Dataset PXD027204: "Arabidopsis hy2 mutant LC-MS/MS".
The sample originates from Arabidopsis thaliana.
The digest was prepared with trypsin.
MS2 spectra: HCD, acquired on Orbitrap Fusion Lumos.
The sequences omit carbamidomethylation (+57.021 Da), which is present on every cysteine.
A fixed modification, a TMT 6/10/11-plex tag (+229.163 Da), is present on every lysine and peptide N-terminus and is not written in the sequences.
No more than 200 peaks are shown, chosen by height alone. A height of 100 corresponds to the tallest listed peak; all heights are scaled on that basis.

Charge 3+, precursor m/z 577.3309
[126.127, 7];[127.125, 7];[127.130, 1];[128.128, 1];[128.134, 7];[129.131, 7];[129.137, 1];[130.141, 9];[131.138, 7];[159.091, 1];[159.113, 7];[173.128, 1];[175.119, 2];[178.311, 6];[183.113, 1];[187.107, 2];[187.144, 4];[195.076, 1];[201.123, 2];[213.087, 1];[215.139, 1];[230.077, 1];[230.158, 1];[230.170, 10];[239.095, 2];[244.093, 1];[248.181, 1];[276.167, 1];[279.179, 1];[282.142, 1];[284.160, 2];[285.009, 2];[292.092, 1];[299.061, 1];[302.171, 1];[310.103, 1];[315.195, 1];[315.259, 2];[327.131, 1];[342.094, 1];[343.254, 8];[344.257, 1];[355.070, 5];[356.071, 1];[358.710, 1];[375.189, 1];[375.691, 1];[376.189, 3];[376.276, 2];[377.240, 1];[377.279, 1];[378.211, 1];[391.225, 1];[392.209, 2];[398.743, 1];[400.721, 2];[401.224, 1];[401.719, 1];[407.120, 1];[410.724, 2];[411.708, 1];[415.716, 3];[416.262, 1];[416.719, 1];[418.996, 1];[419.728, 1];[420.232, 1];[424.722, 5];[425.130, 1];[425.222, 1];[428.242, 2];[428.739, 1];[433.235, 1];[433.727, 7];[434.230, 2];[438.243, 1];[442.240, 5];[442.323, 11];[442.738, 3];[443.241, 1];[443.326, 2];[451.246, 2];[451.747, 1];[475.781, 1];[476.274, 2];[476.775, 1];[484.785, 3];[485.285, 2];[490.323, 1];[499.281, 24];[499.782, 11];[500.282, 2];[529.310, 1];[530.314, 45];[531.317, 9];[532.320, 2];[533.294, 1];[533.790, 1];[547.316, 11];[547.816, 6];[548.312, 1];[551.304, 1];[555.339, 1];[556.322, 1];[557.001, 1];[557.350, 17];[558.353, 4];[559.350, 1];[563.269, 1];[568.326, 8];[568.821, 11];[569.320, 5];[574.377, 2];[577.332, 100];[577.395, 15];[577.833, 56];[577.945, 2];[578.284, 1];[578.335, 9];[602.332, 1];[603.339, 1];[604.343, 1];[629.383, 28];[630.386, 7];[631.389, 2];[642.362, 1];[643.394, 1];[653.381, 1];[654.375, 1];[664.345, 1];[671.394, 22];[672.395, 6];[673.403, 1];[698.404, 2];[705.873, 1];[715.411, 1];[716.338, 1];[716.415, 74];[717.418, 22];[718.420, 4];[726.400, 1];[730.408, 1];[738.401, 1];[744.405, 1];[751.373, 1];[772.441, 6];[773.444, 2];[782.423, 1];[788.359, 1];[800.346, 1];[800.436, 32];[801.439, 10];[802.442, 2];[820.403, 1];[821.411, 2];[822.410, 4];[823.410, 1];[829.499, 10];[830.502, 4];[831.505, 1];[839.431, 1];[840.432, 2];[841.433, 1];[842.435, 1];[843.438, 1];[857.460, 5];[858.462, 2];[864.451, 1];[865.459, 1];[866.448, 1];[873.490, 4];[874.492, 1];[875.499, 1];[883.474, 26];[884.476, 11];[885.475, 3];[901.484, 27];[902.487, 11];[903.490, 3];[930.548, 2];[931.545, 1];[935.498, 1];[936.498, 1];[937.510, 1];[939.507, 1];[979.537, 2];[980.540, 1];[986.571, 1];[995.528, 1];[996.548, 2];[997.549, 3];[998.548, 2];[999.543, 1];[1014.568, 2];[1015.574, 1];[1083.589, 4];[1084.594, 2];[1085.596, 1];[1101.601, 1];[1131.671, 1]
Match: IVDNETISVD[Dehydrated]GK
Confidence: 90%
Also possible: none found
Error: +2.6 ppm | Backbone bonds with an ion: 10 of 11 | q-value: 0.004 | Residues whose order the peaks leave open: D10-G11
Peaks accounted for: 376.28: y1; 530.31: y3; 629.38: y4; 315.20: y4(2+); 716.42: y5; 358.71: y5(2+); 829.50: y6; 930.55: y7; 343.25: b1; 442.32: b2; 557.35: b3; 671.39: b4; 800.44: b5; 901.48: b6; 1014.57: b7; 1101.60: b8; 698.40: y5-H2O; 653.38: b4-H2O; 782.42: b5-H2O; 883.47: b6-H2O; 997.55: b7-NH3; 1083.59: b8-H2O; 315.26: a1; 772.44: a5; 873.49: a6; 986.57: a7; 577.33: prec(3+); 159.11: internal-SV-CO; 173.13: internal-IS-CO; 183.11: internal-IS-H2O; 187.11: internal-SV; 187.14: internal-TI-CO; 201.12: internal-IS; 215.14: internal-TI; 230.08: internal-DN; 244.09: internal-NE; 284.16: internal-TIS-H2O; 302.17: internal-TIS; 230.17: whole tag; 126.13: reporter ion; 127.13: reporter ion; 127.13: reporter ion; 128.13: reporter ion; 128.13: reporter ion; 129.13: reporter ion; 129.14: reporter ion; 130.14: reporter ion; 131.14: reporter ion; 344.26: b1 M+1; 377.28: y1 M+1; 443.33: b2 M+1; 531.32: y3 M+1; 532.32: y3 M+2; 558.35: b3 M+1; 630.39: y4 M+1; 631.39: y4 M+2; 672.40: b4 M+1; 673.40: b4 M+2; 717.42: y5 M+1; 718.42: y5 M+2; 773.44: a5 M+1; 801.44: b5 M+1; 802.44: b5 M+2; 830.50: y6 M+1; 831.51: y6 M+2; 874.49: a6 M+1; 875.50: a6 M+2; 884.48: b6-H2O M+1; 885.48: b6-H2O M+2; 902.49: b6 M+1; 903.49: b6 M+2; 931.55: y7 M+1; 998.55: b7-NH3 M+1; 999.54: b7-NH3 M+2; 1015.57: b7 M+1; 1084.59: b8-H2O M+1; 1085.60: b8-H2O M+2